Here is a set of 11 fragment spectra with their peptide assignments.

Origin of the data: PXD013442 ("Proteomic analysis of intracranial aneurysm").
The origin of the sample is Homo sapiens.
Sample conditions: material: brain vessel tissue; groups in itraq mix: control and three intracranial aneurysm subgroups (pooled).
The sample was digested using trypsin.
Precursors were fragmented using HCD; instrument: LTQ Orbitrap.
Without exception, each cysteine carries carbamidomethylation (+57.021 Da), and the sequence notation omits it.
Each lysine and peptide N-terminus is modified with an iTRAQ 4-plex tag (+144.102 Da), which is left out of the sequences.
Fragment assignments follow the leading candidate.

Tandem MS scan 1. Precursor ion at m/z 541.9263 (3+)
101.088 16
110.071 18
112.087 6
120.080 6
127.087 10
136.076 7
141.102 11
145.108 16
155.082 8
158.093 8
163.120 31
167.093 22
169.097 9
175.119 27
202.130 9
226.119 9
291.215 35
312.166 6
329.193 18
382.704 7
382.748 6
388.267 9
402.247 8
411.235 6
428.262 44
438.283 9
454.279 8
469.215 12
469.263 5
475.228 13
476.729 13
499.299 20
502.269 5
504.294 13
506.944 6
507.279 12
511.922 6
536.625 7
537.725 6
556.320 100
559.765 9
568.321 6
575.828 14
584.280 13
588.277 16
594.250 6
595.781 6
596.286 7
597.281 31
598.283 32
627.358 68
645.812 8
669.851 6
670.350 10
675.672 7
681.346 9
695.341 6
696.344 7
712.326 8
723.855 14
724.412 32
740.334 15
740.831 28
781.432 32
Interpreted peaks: {"175.119": "y1", "594.250": "y4", "202.130": "b1", "595.781": "b9^2+", "158.093": "y1-NH3", "112.087": "imm(R-NH3)", "145.108": "whole tag", "596.286": "b9^2+ isotope"}
Putative peptide: GSCSRPQLCVCR
Confidence: 90%
Runners-up: none found
Precursor mass error: +0.6 ppm
Bond coverage: 4 of 11
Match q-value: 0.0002
Precursor neutral mass: 1622.757 Da
Stretches of unproven order: S2-L8, V10-C11

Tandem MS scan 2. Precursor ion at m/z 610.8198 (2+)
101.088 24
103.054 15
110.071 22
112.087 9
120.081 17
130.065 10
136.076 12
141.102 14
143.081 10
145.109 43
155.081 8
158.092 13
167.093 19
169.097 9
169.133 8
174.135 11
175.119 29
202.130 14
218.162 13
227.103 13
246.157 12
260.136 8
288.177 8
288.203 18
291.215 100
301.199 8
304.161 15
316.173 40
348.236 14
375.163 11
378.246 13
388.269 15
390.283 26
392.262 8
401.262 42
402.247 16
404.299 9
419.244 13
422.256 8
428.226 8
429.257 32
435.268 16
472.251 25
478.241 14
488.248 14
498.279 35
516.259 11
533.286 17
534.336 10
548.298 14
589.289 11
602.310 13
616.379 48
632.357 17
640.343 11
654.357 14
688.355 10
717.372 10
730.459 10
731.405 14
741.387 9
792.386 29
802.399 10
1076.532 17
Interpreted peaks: {"175.119": "y1", "419.244": "y3", "533.286": "y4", "632.357": "y5", "792.386": "y6", "202.130": "b1", "316.173": "b2", "429.257": "b3", "589.289": "b4", "688.355": "b5", "802.399": "b6", "158.092": "y1-NH3", "516.259": "y4-NH3", "174.135": "a1", "288.177": "a2", "401.262": "a3", "602.310": "parent-NH3^2+", "112.087": "imm(R-NH3)", "145.109": "whole tag"}
Putative peptide: GNLCVNLMR
Confidence: 99%
Runners-up: none found
Precursor mass error: -3.0 ppm
Bond coverage: 7 of 8
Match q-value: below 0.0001
Precursor neutral mass: 1219.625 Da
Stretches of unproven order: L7-M8

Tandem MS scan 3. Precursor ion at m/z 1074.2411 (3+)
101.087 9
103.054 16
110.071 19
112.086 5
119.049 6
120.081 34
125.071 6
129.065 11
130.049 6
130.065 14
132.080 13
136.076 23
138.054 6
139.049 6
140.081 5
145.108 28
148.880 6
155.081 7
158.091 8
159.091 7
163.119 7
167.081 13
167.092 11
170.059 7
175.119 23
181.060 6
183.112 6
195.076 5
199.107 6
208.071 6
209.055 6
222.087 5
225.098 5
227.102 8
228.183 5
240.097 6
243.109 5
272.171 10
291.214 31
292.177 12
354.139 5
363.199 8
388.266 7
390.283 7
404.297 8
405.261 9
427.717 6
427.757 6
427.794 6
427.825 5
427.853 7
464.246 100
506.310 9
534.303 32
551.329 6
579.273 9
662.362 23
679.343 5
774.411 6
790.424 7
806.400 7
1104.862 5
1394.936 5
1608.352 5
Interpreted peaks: {"175.119": "y1", "363.199": "y3", "464.246": "y4", "579.273": "y5", "806.400": "y7", "292.177": "b1", "405.261": "b2", "534.303": "b3", "662.362": "b4", "790.424": "b5", "158.091": "y1-NH3", "506.310": "a3", "243.109": "internal QN", "112.086": "imm(R-NH3)", "120.081": "imm(F)", "159.091": "imm(W)", "145.108": "whole tag"}
Putative peptide: FLEQQNQVLQTKWELLQQVDTSTR
Confidence: 90%
Runners-up: none found
Precursor mass error: -3.6 ppm
Bond coverage: 10 of 23
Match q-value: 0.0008
Precursor neutral mass: 3219.701 Da
Stretches of unproven order: N6-Q17, Q18-V19, S22-T23

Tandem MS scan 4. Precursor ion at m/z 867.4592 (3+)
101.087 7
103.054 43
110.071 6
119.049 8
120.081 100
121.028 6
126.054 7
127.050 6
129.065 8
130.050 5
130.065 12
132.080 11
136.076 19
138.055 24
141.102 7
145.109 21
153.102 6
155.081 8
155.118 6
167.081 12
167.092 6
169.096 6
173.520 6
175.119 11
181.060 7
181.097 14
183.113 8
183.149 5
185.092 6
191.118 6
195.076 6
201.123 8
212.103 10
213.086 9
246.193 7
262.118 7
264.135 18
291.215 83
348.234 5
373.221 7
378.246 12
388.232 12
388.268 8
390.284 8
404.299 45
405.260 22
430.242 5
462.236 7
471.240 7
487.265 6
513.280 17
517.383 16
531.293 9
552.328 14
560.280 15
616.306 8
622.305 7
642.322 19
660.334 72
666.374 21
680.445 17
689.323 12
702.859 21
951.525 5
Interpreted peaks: {"291.215": "y1", "405.260": "y2", "552.328": "y3", "666.374": "y4", "373.221": "b2", "430.242": "b3", "531.293": "b4", "660.334": "b5", "388.232": "y2-NH3", "513.280": "b4-H2O", "642.322": "b5-H2O", "262.118": "internal FN", "120.081": "imm(F)", "145.109": "whole tag"}
Putative peptide: VEGTEPTTAFNLFVGNLNFNK
Confidence: 90%
Runners-up: none found
Precursor mass error: +1.2 ppm
Bond coverage: 8 of 20
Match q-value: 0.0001
Precursor neutral mass: 2599.356 Da
Stretches of unproven order: V1-E2, P6-L17

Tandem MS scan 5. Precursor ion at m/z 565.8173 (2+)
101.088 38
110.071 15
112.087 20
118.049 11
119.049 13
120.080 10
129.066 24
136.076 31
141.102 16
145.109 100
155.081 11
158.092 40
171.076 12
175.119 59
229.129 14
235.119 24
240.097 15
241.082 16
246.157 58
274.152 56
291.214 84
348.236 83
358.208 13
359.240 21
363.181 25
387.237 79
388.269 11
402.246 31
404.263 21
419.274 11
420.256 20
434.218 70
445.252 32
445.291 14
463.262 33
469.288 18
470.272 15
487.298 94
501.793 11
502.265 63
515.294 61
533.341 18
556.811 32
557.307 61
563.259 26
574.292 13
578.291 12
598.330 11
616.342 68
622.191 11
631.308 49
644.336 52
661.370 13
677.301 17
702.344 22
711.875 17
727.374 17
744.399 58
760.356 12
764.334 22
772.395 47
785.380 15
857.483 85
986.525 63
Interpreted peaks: {"175.119": "y1", "246.157": "y2", "359.240": "y3", "487.298": "y4", "616.342": "y5", "744.399": "y6", "857.483": "y7", "274.152": "b1", "387.237": "b2", "515.294": "b3", "644.336": "b4", "772.395": "b5", "158.092": "y1-NH3", "229.129": "y2-NH3", "469.288": "y4-H2O", "470.272": "y4-NH3", "598.330": "y5-H2O", "727.374": "y6-NH3", "556.811": "parent-H2O^2+", "557.307": "parent-NH3^2+", "112.087": "imm(R-NH3)", "145.109": "whole tag"}
Putative peptide: ELQEQLAR
Confidence: 99%
Runners-up: none found
Precursor mass error: -1.1 ppm
Bond coverage: 7 of 7
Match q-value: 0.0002
Precursor neutral mass: 1129.620 Da
Stretches of unproven order: none

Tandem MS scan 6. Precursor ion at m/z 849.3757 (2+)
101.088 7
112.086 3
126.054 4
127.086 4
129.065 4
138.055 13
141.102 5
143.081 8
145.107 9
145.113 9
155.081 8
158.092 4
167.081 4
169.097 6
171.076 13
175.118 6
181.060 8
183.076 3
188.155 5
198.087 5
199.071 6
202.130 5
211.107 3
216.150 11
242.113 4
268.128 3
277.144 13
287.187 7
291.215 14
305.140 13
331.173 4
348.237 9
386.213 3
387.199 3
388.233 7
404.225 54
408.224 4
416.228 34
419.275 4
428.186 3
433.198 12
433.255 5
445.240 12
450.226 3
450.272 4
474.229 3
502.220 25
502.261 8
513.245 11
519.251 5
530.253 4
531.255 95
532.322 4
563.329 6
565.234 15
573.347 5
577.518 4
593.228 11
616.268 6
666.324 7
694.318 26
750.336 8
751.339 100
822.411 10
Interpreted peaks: {"175.118": "y1", "404.225": "y4", "519.251": "y5", "305.140": "b1", "433.198": "b2", "593.228": "b3", "158.092": "y1-NH3", "386.213": "y4-H2O", "387.199": "y4-NH3", "502.220": "y5-NH3", "277.144": "a1", "565.234": "a3", "242.113": "internal PSG", "112.086": "imm(R-NH3)", "145.107": "whole tag"}
Putative peptide: CQCPSGMTLDATGR
Confidence: 90%
Runners-up: none found
Precursor mass error: -5.0 ppm
Bond coverage: 6 of 13
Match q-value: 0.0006
Precursor neutral mass: 1696.737 Da
Stretches of unproven order: P4-L9, A11-G13

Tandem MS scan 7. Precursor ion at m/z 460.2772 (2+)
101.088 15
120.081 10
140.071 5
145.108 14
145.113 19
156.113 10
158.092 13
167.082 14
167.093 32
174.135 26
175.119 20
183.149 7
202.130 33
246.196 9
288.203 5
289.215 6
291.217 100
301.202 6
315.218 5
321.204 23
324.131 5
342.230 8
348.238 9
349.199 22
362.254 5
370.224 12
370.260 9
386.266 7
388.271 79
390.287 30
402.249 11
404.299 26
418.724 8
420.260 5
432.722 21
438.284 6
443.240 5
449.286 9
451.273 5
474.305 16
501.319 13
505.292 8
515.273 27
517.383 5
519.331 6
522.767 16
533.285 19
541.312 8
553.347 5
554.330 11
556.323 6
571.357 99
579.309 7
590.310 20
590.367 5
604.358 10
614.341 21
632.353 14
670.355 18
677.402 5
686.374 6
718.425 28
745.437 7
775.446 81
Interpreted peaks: {"175.119": "y1", "288.203": "y2", "474.305": "y4", "571.357": "y5", "718.425": "y6", "202.130": "b1", "349.199": "b2", "533.285": "b4", "632.353": "b5", "745.437": "b6", "158.092": "y1-NH3", "553.347": "y5-H2O", "554.330": "y5-NH3", "515.273": "b4-H2O", "614.341": "b5-H2O", "174.135": "a1", "321.204": "a2", "505.292": "a4", "604.358": "a5", "451.273": "parent-H2O^2+", "120.081": "imm(F)", "145.108": "whole tag"}
Putative peptide: GFPSVLR
Confidence: 99%
Runners-up: none found
Precursor mass error: -1.1 ppm
Bond coverage: 6 of 6
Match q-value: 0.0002
Precursor neutral mass: 918.540 Da
Stretches of unproven order: none

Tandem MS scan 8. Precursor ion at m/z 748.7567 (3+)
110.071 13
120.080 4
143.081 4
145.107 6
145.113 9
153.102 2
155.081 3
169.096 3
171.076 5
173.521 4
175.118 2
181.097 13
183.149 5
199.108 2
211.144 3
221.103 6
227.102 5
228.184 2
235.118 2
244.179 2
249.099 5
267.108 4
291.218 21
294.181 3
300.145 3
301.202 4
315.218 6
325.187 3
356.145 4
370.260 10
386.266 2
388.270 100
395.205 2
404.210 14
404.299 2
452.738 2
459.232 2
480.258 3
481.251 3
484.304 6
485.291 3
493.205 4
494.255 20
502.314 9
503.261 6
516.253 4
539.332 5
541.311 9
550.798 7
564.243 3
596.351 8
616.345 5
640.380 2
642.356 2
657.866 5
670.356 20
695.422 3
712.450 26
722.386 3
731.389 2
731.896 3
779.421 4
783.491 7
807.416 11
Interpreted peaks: {"291.218": "y1", "388.270": "y2", "502.314": "y3", "712.450": "y5", "783.491": "y6", "244.179": "b1", "315.218": "b2", "541.311": "b4", "670.356": "b5", "807.416": "b6", "404.210": "b6^2+", "452.738": "b7^2+", "503.261": "b8^2+", "616.345": "b10^2+", "731.389": "b12^2+", "370.260": "y2-H2O", "484.304": "y3-H2O", "485.291": "y3-NH3", "695.422": "y5-NH3", "395.205": "b6-H2O^2+", "494.255": "b8-H2O^2+", "550.798": "b9-H2O^2+", "657.866": "b11-H2O^2+", "722.386": "b12-H2O^2+", "779.421": "a6", "169.096": "internal AP", "181.097": "internal PT-H2O", "183.149": "internal PL-CO", "199.108": "internal PT", "211.144": "internal PL", "227.102": "internal PE", "235.118": "internal HP", "249.099": "internal EH-H2O", "267.108": "internal EH", "325.187": "internal PLN", "356.145": "internal PEE", "493.205": "internal PEEH", "110.071": "imm(H)", "731.896": "b12^2+ isotope"}
Putative peptide: VAPEEHPTLLTEAPLNPK
Confidence: 99%
Runners-up: none found
Precursor mass error: +3.5 ppm
Bond coverage: 13 of 17
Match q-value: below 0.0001
Precursor neutral mass: 2243.248 Da
Stretches of unproven order: P3-E4, T11-E12, P14-L15

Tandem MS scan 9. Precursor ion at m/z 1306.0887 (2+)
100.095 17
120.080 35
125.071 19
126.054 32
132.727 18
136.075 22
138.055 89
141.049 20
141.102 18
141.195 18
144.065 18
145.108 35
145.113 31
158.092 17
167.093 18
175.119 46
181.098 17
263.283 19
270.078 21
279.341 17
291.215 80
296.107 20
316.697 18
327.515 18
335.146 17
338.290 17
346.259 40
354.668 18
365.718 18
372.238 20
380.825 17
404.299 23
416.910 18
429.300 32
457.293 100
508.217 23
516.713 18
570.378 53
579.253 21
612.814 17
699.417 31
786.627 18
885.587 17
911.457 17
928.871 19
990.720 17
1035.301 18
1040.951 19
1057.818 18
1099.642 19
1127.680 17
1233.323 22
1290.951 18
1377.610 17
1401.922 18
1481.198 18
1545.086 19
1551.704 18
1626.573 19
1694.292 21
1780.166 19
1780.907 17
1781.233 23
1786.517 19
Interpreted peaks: {"175.119": "y1", "508.217": "y4", "579.253": "y5", "457.293": "b3", "570.378": "b4", "699.417": "b5", "158.092": "y1-NH3", "429.300": "a3", "145.108": "whole tag"}
Putative peptide: IAQLEEELEEEQGNM[Oxidation]EAMSDR
Confidence: 90%
Runners-up: none found
Precursor mass error: +3.1 ppm
Bond coverage: 6 of 20
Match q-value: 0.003
Precursor neutral mass: 2610.163 Da
Stretches of unproven order: I1-Q3, E6-E16, M18-D20

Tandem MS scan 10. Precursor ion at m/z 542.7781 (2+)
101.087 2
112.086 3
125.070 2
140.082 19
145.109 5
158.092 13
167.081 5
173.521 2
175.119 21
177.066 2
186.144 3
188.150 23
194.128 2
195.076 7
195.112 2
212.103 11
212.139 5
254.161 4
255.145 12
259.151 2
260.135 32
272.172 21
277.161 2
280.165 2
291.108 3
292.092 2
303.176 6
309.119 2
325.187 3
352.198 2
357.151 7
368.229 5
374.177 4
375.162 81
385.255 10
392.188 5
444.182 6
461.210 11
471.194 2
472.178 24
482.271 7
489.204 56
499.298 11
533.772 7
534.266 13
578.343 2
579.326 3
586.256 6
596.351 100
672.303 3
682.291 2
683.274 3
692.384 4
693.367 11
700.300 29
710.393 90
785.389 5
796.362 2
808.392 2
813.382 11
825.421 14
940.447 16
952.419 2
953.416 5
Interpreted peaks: {"175.119": "y1", "272.172": "y2", "385.255": "y3", "499.298": "y4", "596.351": "y5", "710.393": "y6", "825.421": "y7", "260.135": "b1", "375.162": "b2", "489.204": "b3", "586.256": "b4", "700.300": "b5", "813.382": "b6", "158.092": "y1-NH3", "254.161": "y2-H2O", "255.145": "y2-NH3", "368.229": "y3-NH3", "482.271": "y4-NH3", "579.326": "y5-NH3", "693.367": "y6-NH3", "808.392": "y7-NH3", "357.151": "b2-H2O", "471.194": "b3-H2O", "472.178": "b3-NH3", "682.291": "b5-H2O", "683.274": "b5-NH3", "796.362": "b6-NH3", "461.210": "a3", "672.303": "a5", "785.389": "a6", "533.772": "parent-H2O^2+", "534.266": "parent-NH3^2+", "212.103": "internal NP", "325.187": "internal PNL", "112.086": "imm(R-NH3)", "145.109": "whole tag"}
Putative peptide: DDNPNLPR
Confidence: 99%
Runners-up: none found
Precursor mass error: -1.3 ppm
Bond coverage: 7 of 7
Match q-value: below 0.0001
Precursor neutral mass: 1083.542 Da
Stretches of unproven order: none

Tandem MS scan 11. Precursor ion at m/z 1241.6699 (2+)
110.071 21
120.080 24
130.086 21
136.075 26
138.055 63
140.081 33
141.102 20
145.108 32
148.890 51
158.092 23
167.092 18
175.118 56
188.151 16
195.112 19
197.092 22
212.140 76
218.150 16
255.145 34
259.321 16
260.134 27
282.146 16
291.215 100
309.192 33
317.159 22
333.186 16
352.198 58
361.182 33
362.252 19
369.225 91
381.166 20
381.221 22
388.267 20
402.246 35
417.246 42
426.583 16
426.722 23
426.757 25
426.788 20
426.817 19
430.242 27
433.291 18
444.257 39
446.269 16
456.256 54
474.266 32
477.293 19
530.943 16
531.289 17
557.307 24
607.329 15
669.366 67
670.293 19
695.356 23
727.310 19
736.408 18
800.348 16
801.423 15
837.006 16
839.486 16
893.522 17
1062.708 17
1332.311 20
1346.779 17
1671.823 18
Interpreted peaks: {"175.118": "y1", "369.225": "y3", "456.256": "y4", "669.366": "y6", "260.134": "b1", "361.182": "b2", "474.266": "b3", "158.092": "y1-NH3", "255.145": "y2-NH3", "352.198": "y3-NH3", "557.307": "b4-H2O", "801.423": "b6-NH3", "333.186": "a2", "446.269": "a3", "282.146": "internal SPP", "145.108": "whole tag"}
Putative peptide: DTLTSRPAQGVVTTLENVSPPR
Confidence: 90%
Runners-up: none found
Precursor mass error: -2.3 ppm
Bond coverage: 7 of 21
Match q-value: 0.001
Precursor neutral mass: 2481.325 Da
Stretches of unproven order: T4-E16, N17-V18